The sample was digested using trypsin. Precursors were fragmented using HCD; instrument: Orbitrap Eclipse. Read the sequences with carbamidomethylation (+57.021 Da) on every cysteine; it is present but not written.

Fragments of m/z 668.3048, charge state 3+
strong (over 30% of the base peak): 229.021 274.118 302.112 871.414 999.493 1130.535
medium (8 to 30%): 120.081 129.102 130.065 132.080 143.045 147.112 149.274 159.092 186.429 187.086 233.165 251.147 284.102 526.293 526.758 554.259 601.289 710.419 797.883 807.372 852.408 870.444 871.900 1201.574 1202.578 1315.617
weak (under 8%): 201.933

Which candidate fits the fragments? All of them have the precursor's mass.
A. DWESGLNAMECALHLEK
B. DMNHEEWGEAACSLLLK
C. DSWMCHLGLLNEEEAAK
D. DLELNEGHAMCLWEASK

Select A (DWESGLNAMECALHLEK). How many b and y ions does each candidate match? 10 for A, 1 for B, 1 for C and 1 for D.

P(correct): 0.99
Fragment assignments: y1-H2O+ = 129.102, y1+ = 147.112, immonium W = 159.092, a2+ = 274.118, b2-H2O+ = 284.102, b2+ = 302.112, y4+ = 526.293, y10++ = 601.289, y6+ = 710.419, y7+ = 870.444, y8+ = 999.493, y9+ = 1130.535, y10+ = 1201.574, y10+ isotope = 1202.578, y11+ = 1315.617